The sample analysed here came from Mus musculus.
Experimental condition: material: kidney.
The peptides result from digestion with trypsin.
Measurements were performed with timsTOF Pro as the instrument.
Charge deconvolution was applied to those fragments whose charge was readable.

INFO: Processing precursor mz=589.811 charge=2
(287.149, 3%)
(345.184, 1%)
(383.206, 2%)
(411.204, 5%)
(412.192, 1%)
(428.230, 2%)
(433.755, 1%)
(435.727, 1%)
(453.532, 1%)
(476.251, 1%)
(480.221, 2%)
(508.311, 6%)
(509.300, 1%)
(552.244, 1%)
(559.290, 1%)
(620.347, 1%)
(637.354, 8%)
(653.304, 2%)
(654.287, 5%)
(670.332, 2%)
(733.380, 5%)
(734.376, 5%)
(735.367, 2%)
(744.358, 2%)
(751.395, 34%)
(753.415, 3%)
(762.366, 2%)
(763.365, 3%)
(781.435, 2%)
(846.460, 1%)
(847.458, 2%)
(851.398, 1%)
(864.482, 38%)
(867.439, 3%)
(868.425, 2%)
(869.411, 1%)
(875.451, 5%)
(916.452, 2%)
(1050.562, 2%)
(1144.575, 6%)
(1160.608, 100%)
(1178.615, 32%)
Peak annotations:
y3 +K(hib)FK: 508.311
y4 +E: 637.354
y5 +N: 751.395
y6 +L: 864.482
y7 +W: 1050.562
b3 +QWL: 428.230
y5-18: 733.380
y5-17: 734.376
y6-18: 846.460
y6-17: 847.458
b3-17: 411.204
b5-18: 653.304
b5-17: 654.287
b6-18: 867.439
b6-17: 868.425
a2: 287.149
prec: 1178.615
Proposed peptide: QWLNEK(hib)FK
Match confidence: 0.90
Also possible: nothing close
Mods: hydroxyisobutyrylation on K6
Molecular formula: C56H83N13O15
Monoisotopic mass: 1177.6132 Da
Intensity explained: 51%
Cleavages seen: 5 of 7
Neutral mass: 1177.607 Da
Peptide ends: one end was not made by the enzyme
Order taken from the database: K6-K8